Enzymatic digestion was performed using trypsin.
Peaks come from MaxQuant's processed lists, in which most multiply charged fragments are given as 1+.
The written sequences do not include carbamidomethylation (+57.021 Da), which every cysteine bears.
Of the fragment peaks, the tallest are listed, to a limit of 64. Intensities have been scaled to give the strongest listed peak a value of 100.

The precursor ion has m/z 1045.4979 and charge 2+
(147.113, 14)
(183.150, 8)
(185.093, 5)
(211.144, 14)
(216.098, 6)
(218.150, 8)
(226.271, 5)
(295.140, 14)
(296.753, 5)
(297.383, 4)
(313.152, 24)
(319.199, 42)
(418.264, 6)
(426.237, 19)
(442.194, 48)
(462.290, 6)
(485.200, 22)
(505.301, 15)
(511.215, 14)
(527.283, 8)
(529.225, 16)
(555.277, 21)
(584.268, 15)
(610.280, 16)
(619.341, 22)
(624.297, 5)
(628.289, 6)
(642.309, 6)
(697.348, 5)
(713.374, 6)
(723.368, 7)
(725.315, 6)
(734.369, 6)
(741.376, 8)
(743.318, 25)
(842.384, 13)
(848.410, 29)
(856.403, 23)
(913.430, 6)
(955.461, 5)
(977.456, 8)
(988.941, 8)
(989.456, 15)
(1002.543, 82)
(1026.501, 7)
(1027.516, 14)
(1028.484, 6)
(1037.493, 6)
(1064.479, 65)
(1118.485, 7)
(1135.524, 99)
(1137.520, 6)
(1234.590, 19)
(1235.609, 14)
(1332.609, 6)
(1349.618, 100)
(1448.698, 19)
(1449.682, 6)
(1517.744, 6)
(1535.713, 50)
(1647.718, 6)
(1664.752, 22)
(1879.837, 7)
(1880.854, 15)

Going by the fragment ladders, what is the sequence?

The neutral mass calculated from the precursor m/z 1045.4979 and charge 2+ is 2088.981 Da.

y-ion series, C-terminus onward, starting at 19.018 (water plus a proton):
y1 147.113: +128.095 = K
y2 218.150: +71.037 = A
y3 319.199: +101.049 = T
y4 418.264: +99.065 = V
y5 505.301: +87.037 = S
y6 619.341: +114.040 = N
y7 734.369: +115.028 = D
y8 848.410: +114.041 = N
y9 977.456: +129.046 = E
y10 1064.479: +87.023 = S
y11 1135.524: +71.045 = A
y12 1234.590: +99.066 = V
y13 1349.618: +115.028 = D
y14 1448.698: +99.080 = V
y15 1535.713: +87.015 = S
y16 1664.752: +129.039 = E
y18 1879.837: +215.085 = a gap that fits N + T, or Q + S (order open)
From the last y ion to the intact peptide (MH+): 210.15 = a gap that fits L/I + P (order open)

We read the b series from the N-terminus, starting from a proton (1.007):
b2 211.144: +210.137 = a gap that fits L/I + P (order open)
b4 426.237: +215.093 = a gap that fits N + T, or Q + S (order open)
b5 555.277: +129.040 = E
b6 642.309: +87.032 = S
b7 741.376: +99.067 = V
b8 856.403: +115.027 = D
b9 955.461: +99.058 = V
b10 1026.501: +71.040 = A

These singly charged ions give only part of the sequence: <210.137><215.093>ESVDVASENDNSVTAK.

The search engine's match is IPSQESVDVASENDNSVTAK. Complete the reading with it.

The gap of 210.137 is IP, calculated 210.137.
The gap of 215.093 is SQ, calculated 215.091.
Calculated mass 2088.981 Da; observed 2088.981 Da.

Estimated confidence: almost certain
Fragment annotation:
y1 147.113
a2 183.150
int. PS 185.093
b2 211.144
int. SQ 216.098
y2 218.150
int. PSQ-18 295.140
int. PSQ 313.152
y3 319.199
y4 418.264
b4 426.237
int. PSQE 442.194
y5 505.301
a5 527.283
int. PSQES 529.225
b5 555.277
y6 619.341
b6-18 624.297
int. PSQESV 628.289
b6 642.309
b7-18 723.368
y7 734.369
b7 741.376
y8 848.410
b8 856.403
b9 955.461
y9 977.456
y19^2 988.941
b10 1026.501
y10 1064.479
y11-17 1118.485
y11 1135.524
y12 1234.590
y13-17 1332.609
y13 1349.618
y14 1448.698
y15 1535.713
y16-17 1647.718
y16 1664.752
y18 1879.837
y18 13C 1880.854